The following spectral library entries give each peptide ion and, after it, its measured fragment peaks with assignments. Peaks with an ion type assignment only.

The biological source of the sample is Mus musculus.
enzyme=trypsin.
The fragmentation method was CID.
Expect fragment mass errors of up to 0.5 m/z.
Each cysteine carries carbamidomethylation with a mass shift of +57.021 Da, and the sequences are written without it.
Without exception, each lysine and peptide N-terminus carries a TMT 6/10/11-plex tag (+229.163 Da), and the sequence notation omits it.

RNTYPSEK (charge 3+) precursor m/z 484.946
{301.31, 0.28}[b3++] {345.33, 0.48}[y4++] {376.17, 0.27}[y1] {377.28, 0.06}[y1 13C] {382.72, 0.43}[b4++]
{479.02, 1.00}[prec-H2O+++] {487.23, 0.07}[y2-H2O] {505.07, 0.22}[y2] {506.18, 0.06}[y2 13C] {539.22, 0.20}[b7++]
{584.13, 0.27}[b3-NH3] {585.27, 0.07}[b3-NH3 13C] {592.14, 0.34}[y3] {689.27, 0.85}[y4] {690.33, 0.13}[y4 13C]
{764.16, 0.19}[b4] {953.38, 0.06}[y6]
Posterior probability: 99%